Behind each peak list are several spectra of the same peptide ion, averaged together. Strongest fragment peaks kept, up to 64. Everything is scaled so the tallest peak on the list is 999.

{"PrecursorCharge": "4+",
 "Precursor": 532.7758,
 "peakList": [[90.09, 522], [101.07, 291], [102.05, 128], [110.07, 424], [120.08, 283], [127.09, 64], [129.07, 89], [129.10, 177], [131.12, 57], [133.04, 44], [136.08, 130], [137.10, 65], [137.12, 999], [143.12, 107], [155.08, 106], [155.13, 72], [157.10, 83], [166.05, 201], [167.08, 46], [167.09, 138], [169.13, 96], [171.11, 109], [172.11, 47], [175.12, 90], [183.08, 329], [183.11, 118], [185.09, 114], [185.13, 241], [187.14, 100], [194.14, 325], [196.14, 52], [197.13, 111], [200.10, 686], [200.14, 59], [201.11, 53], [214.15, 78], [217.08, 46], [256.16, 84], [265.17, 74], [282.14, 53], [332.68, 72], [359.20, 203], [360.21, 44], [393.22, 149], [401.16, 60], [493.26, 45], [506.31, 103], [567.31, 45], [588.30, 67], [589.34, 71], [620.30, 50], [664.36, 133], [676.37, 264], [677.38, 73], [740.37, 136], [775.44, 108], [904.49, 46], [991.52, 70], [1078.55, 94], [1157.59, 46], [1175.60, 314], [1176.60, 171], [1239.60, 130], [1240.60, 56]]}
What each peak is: 200.10 = b(2); 110.07 = Imm-H; 183.08 = b(2)-NH3; 664.36 = b(7)-H2O; 282.14 = b(3)-NH3
Proposed sequence: AQVAQIAGK[Oxidation]PSSEVS[Oxidation]MIHAR[Oxidation]
Estimated confidence: 90%
Alternative assignments: none in contention
PTMs: oxidation on K9, oxidation on S15 and oxidation on R20
Molecular formula: C88H150N28O31S
Calculated monoisotopic mass: 2127.0743 Da
Share of listed intensity explained: 17%
Taxon: Escherichia coli

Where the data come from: Organism: Escherichia coli. The method of fragmentation was HCD. Fragment m/z values are accurate only to about 0.5.